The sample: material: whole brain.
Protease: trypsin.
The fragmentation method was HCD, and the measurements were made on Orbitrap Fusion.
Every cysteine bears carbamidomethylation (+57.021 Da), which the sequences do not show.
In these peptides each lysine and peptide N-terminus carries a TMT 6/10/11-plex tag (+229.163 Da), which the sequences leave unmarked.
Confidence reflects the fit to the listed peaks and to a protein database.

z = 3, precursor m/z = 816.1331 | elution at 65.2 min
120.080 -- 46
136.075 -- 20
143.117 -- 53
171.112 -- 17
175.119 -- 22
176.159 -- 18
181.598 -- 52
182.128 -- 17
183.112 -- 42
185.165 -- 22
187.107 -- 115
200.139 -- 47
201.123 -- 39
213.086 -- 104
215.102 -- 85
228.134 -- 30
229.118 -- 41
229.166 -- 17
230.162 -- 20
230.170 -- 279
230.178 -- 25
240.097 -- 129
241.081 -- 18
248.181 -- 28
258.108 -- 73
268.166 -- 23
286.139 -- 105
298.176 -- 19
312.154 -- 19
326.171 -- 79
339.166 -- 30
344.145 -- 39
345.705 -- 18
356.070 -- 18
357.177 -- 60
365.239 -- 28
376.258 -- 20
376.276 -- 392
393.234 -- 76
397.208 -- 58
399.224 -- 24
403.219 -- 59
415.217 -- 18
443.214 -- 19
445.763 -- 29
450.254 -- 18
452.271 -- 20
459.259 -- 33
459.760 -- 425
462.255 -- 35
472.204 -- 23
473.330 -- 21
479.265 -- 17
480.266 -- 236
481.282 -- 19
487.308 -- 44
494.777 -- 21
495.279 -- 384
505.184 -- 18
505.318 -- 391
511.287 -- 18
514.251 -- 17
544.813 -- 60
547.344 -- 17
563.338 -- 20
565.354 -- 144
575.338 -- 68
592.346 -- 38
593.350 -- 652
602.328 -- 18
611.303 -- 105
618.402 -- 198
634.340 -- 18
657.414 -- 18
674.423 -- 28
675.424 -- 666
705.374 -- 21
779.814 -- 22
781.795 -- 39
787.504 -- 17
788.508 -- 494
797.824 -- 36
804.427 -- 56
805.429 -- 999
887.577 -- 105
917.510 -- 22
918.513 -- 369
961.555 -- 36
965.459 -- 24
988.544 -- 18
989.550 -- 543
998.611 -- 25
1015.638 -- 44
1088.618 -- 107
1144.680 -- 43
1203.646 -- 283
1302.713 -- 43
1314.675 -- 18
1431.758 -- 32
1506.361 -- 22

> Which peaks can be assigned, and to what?
mz,ion
136.075,Imm-Y
143.117,int. AV-CO
171.112,int. AV
183.112,int. SI-H2O
187.107,int. VD-CO
200.139,int. QV-CO
201.123,int. SI
213.086,int. PD
215.102,int. VD
228.134,int. QV
229.118,int. DL
230.170,whole tag
240.097,int. EQ-H2O
258.108,int. EQ
286.139,int. AVD
298.176,int. SIP
326.171,int. IPD
339.166,int. VEQ-H2O
344.145,int. DVE
357.177,int. VEQ
365.239,a(1)
376.276,y(1)
393.234,b(1)
397.208,int. PDLA
399.224,int. DLAV
443.214,int. VDVE
452.271,a(2)
462.255,b(2)-H2O
472.204,int. DVEQ
480.266,b(2)
487.308,y(2)-H2O
505.318,y(2)
565.354,a(3)
575.338,b(3)-H2O
593.350,b(3)
611.303,int. PDLAVD
618.402,y(3)
657.414,y(4)-H2O
675.424,y(4)
788.508,y(5)
805.429,b(5)
887.577,y(6)
918.513,b(6)
961.555,a(7)
989.550,b(7)
998.611,y(7)-NH3
1015.638,y(7)
1088.618,b(8)
1144.680,y(8)
1203.646,b(9)
1302.713,b(10)
1431.758,b(11)

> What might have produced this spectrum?
YSIPDLAVDVEQVIGLEK - 99%

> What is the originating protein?
Rap guanine nucleotide exchange factor 2 (Rapgef2, F1M386), residues 500 to 517.

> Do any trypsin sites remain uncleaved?
None.